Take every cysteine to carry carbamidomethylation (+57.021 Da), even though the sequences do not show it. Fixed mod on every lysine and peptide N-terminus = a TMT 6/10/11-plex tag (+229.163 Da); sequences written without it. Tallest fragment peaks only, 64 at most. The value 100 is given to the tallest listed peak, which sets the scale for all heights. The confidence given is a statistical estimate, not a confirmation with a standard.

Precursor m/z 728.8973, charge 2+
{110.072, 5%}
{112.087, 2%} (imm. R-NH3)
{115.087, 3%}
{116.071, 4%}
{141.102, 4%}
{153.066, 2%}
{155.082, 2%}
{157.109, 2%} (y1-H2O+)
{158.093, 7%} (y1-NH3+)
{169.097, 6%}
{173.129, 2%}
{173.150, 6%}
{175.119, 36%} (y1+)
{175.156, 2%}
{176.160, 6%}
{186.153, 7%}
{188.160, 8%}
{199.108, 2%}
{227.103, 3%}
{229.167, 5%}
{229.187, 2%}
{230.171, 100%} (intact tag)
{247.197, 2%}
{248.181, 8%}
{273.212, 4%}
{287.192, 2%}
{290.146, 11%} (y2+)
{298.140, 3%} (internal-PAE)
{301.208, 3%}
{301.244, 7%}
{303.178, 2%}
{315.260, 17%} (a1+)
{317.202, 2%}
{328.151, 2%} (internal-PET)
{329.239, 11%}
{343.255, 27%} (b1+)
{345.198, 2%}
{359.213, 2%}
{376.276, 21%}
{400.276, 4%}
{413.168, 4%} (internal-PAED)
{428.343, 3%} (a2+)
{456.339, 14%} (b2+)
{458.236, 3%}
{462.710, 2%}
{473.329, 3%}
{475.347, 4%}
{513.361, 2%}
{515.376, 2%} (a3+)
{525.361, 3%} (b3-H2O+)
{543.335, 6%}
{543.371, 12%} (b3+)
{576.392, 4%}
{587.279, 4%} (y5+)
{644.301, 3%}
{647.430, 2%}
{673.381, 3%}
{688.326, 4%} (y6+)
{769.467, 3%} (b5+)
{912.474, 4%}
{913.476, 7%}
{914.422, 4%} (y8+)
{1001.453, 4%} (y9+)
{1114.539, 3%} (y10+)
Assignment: LLSPETPAEDR
Probability correct: 0.99
Could also be: none
Modifications: only the fixed ones; Elemental formula: C60[13C]4H106N15[15N]O22; Precursor error: +1.9 ppm; Matched intensity: 59%; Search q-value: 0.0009; Measured neutral mass: 1455.780 Da

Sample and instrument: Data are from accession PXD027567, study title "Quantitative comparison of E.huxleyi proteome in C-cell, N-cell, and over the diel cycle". Organism of origin: Emiliania huxleyi. The sample was digested using trypsin. MS instrument: Q Exactive HF | fragmentation: HCD.